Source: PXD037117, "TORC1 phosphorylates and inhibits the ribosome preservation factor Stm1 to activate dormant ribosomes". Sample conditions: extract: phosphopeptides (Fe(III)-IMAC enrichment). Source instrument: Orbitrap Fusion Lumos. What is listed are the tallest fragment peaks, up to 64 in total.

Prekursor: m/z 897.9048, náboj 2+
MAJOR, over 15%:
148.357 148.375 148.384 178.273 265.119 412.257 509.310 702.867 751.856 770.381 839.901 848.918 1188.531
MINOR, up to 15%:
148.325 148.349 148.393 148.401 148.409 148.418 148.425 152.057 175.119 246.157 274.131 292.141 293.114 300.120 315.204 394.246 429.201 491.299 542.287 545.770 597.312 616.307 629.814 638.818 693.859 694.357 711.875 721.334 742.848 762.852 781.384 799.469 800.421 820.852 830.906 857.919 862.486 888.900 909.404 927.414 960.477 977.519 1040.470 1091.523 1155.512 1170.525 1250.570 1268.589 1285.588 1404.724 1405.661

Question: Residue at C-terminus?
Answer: Lysine, written K.

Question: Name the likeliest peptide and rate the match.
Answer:
1. YEPSDKDRQS(+79.97)PPPAK [0.99]

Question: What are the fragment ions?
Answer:
m/z 315.204: y3
m/z 412.257: y4
m/z 509.310: y5
m/z 960.477: y8
m/z 1405.661: y12
m/z 751.856: y13²⁺
m/z 293.114: b2
m/z 394.246: y4-H2O
m/z 862.486: y8-H3PO4
m/z 977.519: y9-H3PO4
m/z 1404.724: y13-H3PO4
m/z 702.867: y13-H3PO4²⁺
m/z 742.848: y13-H2O²⁺
m/z 1188.531: b10-H3PO4
m/z 1285.588: b11-H3PO4
m/z 265.119: a2
m/z 848.918: p-H3PO4²⁺
m/z 888.900: p-H2O²⁺
m/z 300.120: int(PSD)

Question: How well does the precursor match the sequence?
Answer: Error -1.9 ppm vs. calculated m/z 897.9065.

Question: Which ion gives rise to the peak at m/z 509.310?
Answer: m/z 509.310 is labelled y5, which refers to the last 5 residues (PPPAK), charge 1+.